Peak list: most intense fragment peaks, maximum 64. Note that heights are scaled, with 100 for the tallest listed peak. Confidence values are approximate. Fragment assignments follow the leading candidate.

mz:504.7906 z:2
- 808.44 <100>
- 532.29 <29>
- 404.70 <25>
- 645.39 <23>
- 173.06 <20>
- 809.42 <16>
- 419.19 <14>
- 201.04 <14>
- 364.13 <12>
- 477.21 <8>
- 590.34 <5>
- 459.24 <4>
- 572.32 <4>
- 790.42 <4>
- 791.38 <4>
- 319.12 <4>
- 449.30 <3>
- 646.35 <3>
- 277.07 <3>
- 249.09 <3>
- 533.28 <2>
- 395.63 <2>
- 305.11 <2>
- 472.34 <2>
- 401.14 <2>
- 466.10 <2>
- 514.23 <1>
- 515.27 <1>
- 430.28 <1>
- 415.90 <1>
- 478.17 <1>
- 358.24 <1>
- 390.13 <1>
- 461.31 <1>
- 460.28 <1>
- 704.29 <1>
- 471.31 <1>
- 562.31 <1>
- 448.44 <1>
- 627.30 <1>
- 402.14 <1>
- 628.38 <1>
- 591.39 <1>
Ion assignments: {"173.06": "a2", "201.04": "b2", "364.13": "b3", "404.70": "y7(2+)", "419.19": "y4", "449.30": "a4", "459.24": "b4-18", "460.28": "b4-18 isotope", "477.21": "b4", "478.17": "b4 isotope", "532.29": "y5", "533.28": "y5 isotope", "572.32": "b5-18", "590.34": "b5", "591.39": "b5 isotope", "645.39": "y6", "646.35": "y6 isotope", "790.42": "y7-18", "808.44": "y7", "809.42": "y7 isotope"}
Ranked matches:
- SIYLLNTGK | 0.99
PTMs: none; Monoisotopic mass: 1007.5651 Da; Precursor mass error: +1.5 ppm; Share of listed intensity explained: 89%; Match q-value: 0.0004; Species: Mesomycoplasma hyopneumoniae; Measured neutral mass: 1007.567 Da; Order not fixed by the main ion series: S1-I2, N6-K9

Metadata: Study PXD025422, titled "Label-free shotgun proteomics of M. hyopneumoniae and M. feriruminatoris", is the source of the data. Species in the dataset: Mesomycoplasma hyopneumoniae 232 and Mycoplasma feriruminatoris. Sample conditions: strain: 232; material: cells; medium: Hayflick medium without glucose with 0.5% sodium pyruvate; time: 48 h growth. The enzyme used for digestion was trypsin. The measurements used LTQ Orbitrap Velos as the mass spectrometer and CID for fragmentation. Fragment m/z values are accurate only to about 0.5.